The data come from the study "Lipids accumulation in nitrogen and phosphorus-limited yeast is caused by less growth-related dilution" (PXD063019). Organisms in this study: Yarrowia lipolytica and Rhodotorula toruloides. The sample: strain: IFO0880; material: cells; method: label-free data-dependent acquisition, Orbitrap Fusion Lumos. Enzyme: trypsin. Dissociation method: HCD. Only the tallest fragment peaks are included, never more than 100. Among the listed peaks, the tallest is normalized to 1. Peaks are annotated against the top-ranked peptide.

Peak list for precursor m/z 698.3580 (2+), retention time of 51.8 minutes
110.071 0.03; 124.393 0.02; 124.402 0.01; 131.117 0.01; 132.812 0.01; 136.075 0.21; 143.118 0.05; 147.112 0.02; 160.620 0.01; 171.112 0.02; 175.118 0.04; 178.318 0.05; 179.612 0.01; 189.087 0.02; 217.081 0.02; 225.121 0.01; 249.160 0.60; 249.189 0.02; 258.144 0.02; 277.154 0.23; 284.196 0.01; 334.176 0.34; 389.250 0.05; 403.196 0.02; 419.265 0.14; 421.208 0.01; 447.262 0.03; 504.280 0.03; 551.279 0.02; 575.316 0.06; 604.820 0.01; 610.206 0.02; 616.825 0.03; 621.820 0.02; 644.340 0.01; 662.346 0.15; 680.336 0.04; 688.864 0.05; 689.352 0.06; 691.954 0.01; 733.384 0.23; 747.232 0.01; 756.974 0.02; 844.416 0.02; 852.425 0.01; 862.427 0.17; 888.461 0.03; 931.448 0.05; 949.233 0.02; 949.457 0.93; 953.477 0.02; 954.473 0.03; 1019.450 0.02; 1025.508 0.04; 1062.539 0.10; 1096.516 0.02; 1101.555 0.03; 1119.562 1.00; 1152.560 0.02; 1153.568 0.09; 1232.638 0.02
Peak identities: y1+ +R 175.118, y3+ +TI 389.250, y4+ +D 504.280, y5+ +A 575.316, y6+ +S 662.346, y7+ +A 733.384, y8+ +E 862.427, y9+ +S 949.457, y10+ +I 1062.539, y11+ +G 1119.562, y12+ +I 1232.638, y12++ 616.825, b2+ +YI 277.154, b3+ +G 334.176, b4+ +I 447.262, y6-H2O+ 644.340, y8-H2O+ 844.416, y9-H2O+ 931.448, y11-H2O+ 1101.555, y11-H2O++ 551.279, a2+ 249.160, a4+ 419.265, parent-H2O++ 689.352, internal IG-CO 143.118, internal IG 171.112, internal SE-CO 189.087, internal SE 217.081, internal GIS 258.144, internal IGI 284.196, Y immonium 136.075
Leading candidate: YIGISEASADTIR (99%)
Mods: none | Chemical formula: C60H98N16O22 | Theoretical neutral mass: 1394.7042 Da | Mass error: -1.9 ppm | Matched intensity: 87% | Bond coverage: 11 of 12 | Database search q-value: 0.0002